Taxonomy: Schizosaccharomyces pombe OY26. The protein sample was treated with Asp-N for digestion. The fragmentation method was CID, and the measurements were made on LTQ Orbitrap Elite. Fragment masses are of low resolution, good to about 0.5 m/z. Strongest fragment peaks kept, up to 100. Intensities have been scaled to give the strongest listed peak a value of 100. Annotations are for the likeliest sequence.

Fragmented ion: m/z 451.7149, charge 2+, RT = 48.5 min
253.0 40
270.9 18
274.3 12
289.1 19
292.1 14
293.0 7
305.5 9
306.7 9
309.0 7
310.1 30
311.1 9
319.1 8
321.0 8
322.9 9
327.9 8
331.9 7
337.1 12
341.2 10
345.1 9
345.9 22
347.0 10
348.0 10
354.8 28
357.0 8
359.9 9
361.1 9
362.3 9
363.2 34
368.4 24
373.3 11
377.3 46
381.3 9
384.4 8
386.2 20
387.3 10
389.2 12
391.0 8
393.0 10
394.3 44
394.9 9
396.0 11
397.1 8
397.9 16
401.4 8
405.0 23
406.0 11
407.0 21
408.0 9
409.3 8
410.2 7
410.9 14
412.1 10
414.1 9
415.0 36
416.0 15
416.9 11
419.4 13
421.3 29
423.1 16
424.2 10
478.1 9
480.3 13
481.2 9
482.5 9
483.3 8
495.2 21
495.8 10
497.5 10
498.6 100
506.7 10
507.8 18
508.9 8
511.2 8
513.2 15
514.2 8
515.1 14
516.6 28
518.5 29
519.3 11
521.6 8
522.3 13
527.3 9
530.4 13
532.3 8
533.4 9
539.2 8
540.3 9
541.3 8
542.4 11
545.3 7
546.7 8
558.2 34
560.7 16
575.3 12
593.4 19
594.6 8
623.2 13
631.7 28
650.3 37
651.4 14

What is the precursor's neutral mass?
Mass (neutral) 901.415 Da, computed as (m/z − 1.00728) × 2.

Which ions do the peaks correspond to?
[(310.1, "y(2) +C[+57.0215]M"), (423.1, "y(3) +L"), (522.3, "y(4) +V"), (650.3, "y(5) +K"), (394.3, "y(6) 2+ +H"), (253.0, "b(2) +DH"), (381.3, "b(3) +K"), (480.3, "b(4) +V"), (593.4, "b(5) +L"), (377.3, "b(6) 2+ +C[+57.0215]"), (363.2, "b(3)-H2O"), (594.6, "b(5) M+1"), (651.4, "y(5) M+1")]

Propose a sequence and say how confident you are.
DHKVLC[+57.0215]M
Probability: 99%
Other possibilities: -

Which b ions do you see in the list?
b2, b3, b4, b5 and b6.